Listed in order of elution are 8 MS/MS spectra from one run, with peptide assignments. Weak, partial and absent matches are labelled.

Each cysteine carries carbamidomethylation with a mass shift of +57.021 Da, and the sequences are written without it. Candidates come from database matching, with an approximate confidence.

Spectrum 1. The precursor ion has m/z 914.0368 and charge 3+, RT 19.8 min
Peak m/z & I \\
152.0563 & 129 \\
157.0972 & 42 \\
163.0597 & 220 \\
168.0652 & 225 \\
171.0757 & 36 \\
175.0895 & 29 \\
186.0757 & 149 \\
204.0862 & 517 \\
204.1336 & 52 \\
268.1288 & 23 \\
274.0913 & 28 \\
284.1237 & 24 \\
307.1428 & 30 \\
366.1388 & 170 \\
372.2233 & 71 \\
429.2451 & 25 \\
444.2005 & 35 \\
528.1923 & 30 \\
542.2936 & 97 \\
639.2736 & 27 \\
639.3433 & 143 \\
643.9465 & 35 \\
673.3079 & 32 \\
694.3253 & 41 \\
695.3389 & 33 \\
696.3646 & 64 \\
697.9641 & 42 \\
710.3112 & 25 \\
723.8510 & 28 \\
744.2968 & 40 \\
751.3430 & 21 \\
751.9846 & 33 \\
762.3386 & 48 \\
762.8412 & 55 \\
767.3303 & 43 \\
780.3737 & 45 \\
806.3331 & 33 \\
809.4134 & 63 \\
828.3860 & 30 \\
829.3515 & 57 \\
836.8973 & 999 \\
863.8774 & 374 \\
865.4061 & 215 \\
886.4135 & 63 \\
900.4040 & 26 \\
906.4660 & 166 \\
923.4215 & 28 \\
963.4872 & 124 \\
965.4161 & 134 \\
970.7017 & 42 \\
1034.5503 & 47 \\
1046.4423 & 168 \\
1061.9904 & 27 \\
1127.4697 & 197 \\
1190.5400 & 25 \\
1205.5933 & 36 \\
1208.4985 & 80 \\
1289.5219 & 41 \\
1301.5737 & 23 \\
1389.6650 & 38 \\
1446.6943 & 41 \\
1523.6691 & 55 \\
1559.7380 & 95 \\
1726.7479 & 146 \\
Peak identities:
y2 +CK: 307.1428
y3 +H: 444.2005
y5 +TQ: 673.3079
y8-18: 1046.4423
a2: 175.0895
ox HexNAc-2H2O: 168.0652
ox HexNAc-H2O: 186.0757
ox HexNAc: 204.0862
ox HexHexNAc: 366.1388
ox Hex2HexNAc: 528.1923
Y2(3+): 643.9465
Y3(3+): 697.9641
Y4(3+): 751.9846
Y0(2+): 762.3386
Y1(2+): 863.8774
Y2(2+): 965.4161
Y4(2+): 1127.4697
Y5(2+): 1208.4985
Y0: 1523.6691
Y1: 1726.7479
Y0(2+) iso1: 762.8412
First choice: AMSGINN[Glycan:HexNAc2Hex5]YTQHCK, 90%

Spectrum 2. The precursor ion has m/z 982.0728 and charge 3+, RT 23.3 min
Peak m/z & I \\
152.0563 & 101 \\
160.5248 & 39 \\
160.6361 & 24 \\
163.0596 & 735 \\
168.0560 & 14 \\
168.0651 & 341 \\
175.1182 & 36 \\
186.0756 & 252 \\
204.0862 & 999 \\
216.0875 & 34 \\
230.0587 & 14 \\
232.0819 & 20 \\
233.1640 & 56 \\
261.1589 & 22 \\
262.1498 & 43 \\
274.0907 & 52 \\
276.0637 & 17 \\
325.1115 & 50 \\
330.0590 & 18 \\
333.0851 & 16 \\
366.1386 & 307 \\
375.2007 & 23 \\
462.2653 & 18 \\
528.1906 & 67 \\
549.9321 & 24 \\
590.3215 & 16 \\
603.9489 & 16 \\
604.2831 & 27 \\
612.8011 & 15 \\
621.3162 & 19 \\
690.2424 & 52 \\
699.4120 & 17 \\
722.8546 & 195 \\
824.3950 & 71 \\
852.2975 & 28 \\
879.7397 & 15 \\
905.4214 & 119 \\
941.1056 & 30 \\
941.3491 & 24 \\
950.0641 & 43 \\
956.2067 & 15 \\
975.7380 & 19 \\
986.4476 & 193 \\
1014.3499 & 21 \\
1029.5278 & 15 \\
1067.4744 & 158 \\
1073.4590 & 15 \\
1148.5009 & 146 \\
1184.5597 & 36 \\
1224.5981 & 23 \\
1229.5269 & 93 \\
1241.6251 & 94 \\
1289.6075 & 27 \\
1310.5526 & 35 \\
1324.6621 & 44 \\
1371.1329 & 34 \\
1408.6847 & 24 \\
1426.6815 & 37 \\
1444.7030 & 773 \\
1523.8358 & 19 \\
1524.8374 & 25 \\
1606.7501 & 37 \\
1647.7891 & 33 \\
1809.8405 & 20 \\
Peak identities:
y1 +R: 175.1182
y2 +S: 262.1498
y4 +TV: 462.2653
y5 +Q: 590.3215
b2 +FI: 261.1589
b3 +N: 375.2007
a2: 233.1640
ox HexNAc-2H2O: 168.0651
ox HexNAc-H2O: 186.0756
ox HexNAc: 204.0862
ox HexHexNAc: 366.1386
ox Hex2HexNAc: 528.1906
Y2(3+): 549.9321
Y3(3+): 603.9489
Y0(2+): 621.3162
Y1(2+): 722.8546
Y2(2+): 824.3950
Y3(2+): 905.4214
Y4(2+): 986.4476
Y5(2+): 1067.4744
Y0: 1241.6251
Y1: 1444.7030
Y2: 1647.7891
Y3: 1809.8405
Y3(3+) iso1: 604.2831
First choice: FINYN[Glycan:HexNAc2Hex8]QTVSR, 90%

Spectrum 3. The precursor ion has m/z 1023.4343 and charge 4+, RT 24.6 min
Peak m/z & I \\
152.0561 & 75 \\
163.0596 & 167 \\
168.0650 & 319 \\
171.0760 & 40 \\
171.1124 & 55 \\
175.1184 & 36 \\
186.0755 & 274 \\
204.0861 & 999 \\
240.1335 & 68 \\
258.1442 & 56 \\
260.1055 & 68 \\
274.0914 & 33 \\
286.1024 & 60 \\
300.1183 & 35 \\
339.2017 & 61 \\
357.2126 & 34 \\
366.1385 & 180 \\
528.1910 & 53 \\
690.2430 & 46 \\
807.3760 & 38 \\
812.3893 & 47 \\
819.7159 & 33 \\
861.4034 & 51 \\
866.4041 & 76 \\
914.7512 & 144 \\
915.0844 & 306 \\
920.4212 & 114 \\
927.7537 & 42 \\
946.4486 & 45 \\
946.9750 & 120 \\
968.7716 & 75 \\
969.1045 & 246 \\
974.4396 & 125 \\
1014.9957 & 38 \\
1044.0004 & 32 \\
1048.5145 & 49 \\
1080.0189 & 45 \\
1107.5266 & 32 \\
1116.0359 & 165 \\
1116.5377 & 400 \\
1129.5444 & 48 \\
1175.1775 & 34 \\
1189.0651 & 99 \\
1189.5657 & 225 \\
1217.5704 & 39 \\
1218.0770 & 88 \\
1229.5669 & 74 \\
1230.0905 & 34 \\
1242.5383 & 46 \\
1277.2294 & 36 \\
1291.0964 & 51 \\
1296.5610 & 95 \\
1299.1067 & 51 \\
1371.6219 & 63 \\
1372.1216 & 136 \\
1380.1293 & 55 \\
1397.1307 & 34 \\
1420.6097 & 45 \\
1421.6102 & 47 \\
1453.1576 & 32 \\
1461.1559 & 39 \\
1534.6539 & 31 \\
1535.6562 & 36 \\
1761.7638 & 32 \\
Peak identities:
y1 +R: 175.1184
b2 +VA: 171.1124
b3 +S: 258.1442
b4 +V: 357.2126
b3-18: 240.1335
b4-18: 339.2017
ox HexNAc-2H2O: 168.0650
ox HexNAc-H2O: 186.0755
ox HexNAc: 204.0861
ox HexHexNAc: 366.1385
ox Hex2HexNAc: 528.1910
Y1(2+): 1116.0359
Y1+Fuc(2+): 1189.0651
Y2(2+): 1217.5704
Y1(2+) iso1: 1116.5377
Y1+Fuc(2+) iso1: 1189.5657
Y2(2+) iso1: 1218.0770
First choice: VASVININPNTTHSTGSCR carrying about 2061 Da of N-glycan of unsettled composition, taking the precursor as the M+2 isotope peak, 90%

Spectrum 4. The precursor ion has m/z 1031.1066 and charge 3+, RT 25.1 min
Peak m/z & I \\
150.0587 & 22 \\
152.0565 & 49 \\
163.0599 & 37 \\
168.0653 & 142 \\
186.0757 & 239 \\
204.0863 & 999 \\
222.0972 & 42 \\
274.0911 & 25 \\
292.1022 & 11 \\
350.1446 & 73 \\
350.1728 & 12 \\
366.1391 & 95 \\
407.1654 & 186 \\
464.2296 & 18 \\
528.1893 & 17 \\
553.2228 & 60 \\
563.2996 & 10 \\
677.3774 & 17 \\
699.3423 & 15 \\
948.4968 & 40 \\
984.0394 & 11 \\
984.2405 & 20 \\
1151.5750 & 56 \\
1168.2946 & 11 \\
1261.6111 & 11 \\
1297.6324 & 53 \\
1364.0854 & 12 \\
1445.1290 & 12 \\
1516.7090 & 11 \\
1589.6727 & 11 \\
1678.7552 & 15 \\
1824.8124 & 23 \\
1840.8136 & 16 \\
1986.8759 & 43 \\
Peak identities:
y3 +WMK: 464.2296
y4 +V: 563.2996
ox HexNAc-2H2O: 168.0653
ox HexNAc-H2O: 186.0757
ox HexNAc: 204.0863
ox NeuAc-H2O: 274.0911
ox NeuAc: 292.1022
ox HexHexNAc: 366.1391
ox Hex2HexNAc: 528.1893
Y0: 948.4968
Y1: 1151.5750
Y1+Fuc: 1297.6324
Y3: 1516.7090
Y4: 1678.7552
Y5: 1840.8136
First choice: N[Glycan:HexNAc6Hex3Fuc1NeuAc1]ATVVWMK isolated at M+1, 90%

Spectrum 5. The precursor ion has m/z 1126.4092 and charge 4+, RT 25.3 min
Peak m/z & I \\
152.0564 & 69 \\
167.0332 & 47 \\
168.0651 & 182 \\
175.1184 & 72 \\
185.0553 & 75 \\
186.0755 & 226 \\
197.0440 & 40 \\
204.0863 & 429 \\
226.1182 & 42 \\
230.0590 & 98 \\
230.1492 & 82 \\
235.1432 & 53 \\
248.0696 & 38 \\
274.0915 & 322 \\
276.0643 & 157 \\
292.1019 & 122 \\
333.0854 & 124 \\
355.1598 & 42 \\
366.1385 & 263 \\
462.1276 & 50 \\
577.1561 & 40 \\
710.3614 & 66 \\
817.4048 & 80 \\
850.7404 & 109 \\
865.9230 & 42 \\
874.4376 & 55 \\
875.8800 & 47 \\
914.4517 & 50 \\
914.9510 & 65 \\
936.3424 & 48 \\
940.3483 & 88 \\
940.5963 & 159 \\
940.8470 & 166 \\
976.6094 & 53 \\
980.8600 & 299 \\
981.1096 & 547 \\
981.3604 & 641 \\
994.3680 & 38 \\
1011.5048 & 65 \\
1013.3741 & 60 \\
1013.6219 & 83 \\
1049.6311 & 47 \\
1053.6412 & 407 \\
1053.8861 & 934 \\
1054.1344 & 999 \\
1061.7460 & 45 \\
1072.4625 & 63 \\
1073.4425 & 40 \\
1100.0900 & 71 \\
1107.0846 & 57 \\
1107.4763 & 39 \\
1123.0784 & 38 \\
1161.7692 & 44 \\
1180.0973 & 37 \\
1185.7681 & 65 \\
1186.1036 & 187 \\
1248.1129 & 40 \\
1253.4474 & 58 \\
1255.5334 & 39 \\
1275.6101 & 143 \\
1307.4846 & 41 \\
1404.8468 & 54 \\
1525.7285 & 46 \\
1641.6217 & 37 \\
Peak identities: nothing assigned
First choice: unknown

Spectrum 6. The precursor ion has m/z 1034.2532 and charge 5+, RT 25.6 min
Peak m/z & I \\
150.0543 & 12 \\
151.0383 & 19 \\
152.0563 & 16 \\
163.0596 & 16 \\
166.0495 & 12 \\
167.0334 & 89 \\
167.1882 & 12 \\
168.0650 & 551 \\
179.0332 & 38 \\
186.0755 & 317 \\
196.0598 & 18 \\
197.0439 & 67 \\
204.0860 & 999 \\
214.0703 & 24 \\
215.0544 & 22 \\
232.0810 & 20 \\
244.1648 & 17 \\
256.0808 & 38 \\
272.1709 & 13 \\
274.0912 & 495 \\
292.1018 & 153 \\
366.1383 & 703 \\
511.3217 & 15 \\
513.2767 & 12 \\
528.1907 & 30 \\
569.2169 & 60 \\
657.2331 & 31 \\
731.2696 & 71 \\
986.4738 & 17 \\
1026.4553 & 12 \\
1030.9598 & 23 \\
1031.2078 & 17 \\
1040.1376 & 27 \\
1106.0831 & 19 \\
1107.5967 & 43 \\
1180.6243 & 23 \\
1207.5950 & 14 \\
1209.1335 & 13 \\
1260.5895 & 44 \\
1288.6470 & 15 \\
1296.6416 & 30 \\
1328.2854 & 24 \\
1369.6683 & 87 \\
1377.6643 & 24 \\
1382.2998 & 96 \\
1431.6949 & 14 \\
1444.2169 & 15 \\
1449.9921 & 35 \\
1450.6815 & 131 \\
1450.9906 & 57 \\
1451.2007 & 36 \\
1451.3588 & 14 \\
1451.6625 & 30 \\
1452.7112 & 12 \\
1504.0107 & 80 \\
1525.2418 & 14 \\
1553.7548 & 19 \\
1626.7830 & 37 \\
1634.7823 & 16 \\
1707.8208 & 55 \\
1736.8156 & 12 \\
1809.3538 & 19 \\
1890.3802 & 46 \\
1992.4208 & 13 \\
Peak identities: nothing assigned
First choice: no reliable match

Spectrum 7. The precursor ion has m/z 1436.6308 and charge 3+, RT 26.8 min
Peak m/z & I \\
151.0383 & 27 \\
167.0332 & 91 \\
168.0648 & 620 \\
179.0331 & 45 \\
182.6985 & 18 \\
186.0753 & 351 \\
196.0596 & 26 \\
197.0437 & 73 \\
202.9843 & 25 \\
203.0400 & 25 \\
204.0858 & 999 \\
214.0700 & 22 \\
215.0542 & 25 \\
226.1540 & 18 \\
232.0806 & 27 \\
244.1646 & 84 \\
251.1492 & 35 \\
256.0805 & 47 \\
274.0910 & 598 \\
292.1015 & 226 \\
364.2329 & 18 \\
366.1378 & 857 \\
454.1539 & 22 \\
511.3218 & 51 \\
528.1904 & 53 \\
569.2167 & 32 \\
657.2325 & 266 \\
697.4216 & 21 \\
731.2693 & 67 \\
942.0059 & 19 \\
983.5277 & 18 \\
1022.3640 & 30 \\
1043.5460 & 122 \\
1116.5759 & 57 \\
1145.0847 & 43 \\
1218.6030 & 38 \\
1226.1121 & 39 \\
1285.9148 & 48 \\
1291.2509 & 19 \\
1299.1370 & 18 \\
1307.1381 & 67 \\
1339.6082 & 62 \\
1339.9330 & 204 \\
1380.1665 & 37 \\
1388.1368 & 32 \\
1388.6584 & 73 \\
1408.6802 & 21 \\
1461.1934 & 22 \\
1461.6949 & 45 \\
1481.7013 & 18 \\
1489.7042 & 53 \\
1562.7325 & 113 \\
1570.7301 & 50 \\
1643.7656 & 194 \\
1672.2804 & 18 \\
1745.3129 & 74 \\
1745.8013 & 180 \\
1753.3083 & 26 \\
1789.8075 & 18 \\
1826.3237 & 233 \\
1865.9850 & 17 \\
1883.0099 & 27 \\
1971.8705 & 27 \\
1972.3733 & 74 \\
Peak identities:
y2 +PK: 244.1646
y5 +GPL: 511.3218
y7 +SV: 697.4216
b2 +LH: 251.1492
b3 +I: 364.2329
y2-18: 226.1540
ox HexNAc-2H2O: 168.0648
ox HexNAc-H2O: 186.0753
ox HexNAc: 204.0858
ox NeuAc-H2O: 274.0910
ox NeuAc: 292.1015
ox HexHexNAc: 366.1378
ox Hex2HexNAc: 528.1904
ox HexHexNAcNeuAc: 657.2325
Y0(2+): 942.0059
Y1(2+): 1043.5460
Y1+Fuc(2+): 1116.5759
Y2(2+): 1145.0847
Y3(2+): 1226.1121
Y4(2+): 1307.1381
Y0: 1883.0099
First choice: LHINHNN[Glycan:HexNAc5Hex6Fuc1NeuAc1]LTESVGPLPK, 90%

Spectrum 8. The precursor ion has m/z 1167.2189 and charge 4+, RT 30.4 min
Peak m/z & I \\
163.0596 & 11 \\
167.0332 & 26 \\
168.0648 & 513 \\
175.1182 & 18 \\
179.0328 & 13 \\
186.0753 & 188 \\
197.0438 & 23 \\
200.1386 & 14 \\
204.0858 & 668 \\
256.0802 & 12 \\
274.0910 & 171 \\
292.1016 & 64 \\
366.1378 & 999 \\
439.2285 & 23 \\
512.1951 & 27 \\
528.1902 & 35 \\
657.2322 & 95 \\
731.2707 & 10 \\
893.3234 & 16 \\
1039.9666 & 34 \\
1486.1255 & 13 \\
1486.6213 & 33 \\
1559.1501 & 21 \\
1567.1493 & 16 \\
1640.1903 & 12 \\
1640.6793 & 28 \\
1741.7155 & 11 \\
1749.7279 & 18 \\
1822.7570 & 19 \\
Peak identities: nothing assigned
First choice: no confident match

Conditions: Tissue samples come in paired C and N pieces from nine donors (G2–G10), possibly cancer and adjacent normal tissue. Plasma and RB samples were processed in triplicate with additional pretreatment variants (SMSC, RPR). The digestion used trypsin. Fragmentation used: HCD.